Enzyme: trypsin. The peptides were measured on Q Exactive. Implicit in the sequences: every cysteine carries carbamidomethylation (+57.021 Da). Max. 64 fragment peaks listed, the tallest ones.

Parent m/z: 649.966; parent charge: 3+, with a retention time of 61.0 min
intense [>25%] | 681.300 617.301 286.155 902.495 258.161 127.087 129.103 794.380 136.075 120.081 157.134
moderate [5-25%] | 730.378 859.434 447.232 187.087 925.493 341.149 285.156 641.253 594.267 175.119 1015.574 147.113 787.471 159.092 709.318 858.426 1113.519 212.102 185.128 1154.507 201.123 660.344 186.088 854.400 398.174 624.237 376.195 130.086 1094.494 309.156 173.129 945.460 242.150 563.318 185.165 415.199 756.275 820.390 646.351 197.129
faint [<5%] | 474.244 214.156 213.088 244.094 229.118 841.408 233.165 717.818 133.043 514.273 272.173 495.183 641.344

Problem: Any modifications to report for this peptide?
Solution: Yes, record oxidation on M13.

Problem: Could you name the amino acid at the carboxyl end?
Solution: Arginine, i.e. R.

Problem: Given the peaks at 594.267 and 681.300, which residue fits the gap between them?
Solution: The observed gap, 87.033, agrees with the residue mass of serine (S), 87.032.

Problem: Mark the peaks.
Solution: y1 = 175.119, y3 = 376.195, y4 = 447.232, y5 = 594.267, y6 = 681.300, y6++ = 341.149, y7 = 794.380, y10 = 1094.494, y13++ = 717.818, b2 = 286.155, b4 = 514.273, b7 = 854.400, b10 = 1154.507, y6-CH4SO = 617.301, y6-CH4SO++ = 309.156, a2 = 258.161, internal WLD = 415.199, internal PNEGNE = 641.253, W immonium = 159.092

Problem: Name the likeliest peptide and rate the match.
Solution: VWLDPNEGNEISM[Oxidation]ANSR [99%]

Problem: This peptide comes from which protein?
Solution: Ribosomal protein L19 (LOC101265769, A0A3Q7I738), residues 22 to 38; number of other genes with the same peptide: 1.